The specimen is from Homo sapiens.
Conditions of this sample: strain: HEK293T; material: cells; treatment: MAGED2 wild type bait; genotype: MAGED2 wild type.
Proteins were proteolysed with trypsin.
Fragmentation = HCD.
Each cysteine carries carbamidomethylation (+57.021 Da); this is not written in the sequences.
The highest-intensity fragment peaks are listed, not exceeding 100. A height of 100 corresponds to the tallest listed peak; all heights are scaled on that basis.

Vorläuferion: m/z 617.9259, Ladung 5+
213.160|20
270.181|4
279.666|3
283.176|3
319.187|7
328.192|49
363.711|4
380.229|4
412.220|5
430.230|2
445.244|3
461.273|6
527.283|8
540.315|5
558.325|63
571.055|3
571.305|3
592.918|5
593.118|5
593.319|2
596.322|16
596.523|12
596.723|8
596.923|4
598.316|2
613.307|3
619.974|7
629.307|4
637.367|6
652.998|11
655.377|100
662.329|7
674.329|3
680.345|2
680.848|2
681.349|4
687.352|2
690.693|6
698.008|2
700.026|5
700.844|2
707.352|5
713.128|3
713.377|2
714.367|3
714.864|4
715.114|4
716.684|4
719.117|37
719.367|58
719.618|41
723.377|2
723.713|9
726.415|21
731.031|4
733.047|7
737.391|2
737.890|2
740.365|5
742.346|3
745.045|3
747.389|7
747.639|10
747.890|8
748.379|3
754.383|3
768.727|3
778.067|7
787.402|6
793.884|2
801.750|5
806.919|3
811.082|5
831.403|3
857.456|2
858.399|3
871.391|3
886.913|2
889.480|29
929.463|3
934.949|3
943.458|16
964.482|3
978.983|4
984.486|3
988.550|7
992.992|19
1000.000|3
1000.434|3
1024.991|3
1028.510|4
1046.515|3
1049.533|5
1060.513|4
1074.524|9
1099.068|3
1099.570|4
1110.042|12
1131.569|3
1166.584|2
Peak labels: 655.377 [y_6], 558.325 [y_5], 328.192 [y_6(2+)], 889.480 [y_8], 726.415 [y_7], 213.160 [b_2], 992.992 [b_18(2+)], 319.187 [y_6-H2O(2+)], 988.550 [y_9], 733.047 [b_20(3+)], 662.329 [b_18(3+)], 787.402 [b_21(3+)], 637.367 [y_6-H2O], 461.273 [y_4], 811.082 [b_22(3+)], 412.220 [internal-PGKE], 1049.533 [b_19(2+)], 540.315 [y_5-H2O], 700.026 [b_19(3+)], 270.181 [b_3], 1099.570 [b_20(2+) M+1], 380.229 [internal-PPGK], 714.864 [b_13(2+) M+1], 363.711 [y_7(2+)], 984.486 [b_18-NH3(2+)], 964.482 [b_17(2+)], 283.176 [b_6-H2O(2+)], 445.244 [y_8(2+)], 806.919 [b_15(2+)], 754.383 [y_20(3+)], 279.666 [y_5(2+)], 714.367 [b_13(2+)], 1099.068 [b_20(2+)], 737.890 [y_13(2+) M+1], 737.391 [y_13(2+)]
Likeliest peptide: VIGANKNQEEEKSGKWEGLVYAPPGKEK 0.90
Error: +1.7 ppm | Explained intensity: 50% | Bond coverage: 13 of 27 | Measured neutral mass: 3084.593 Da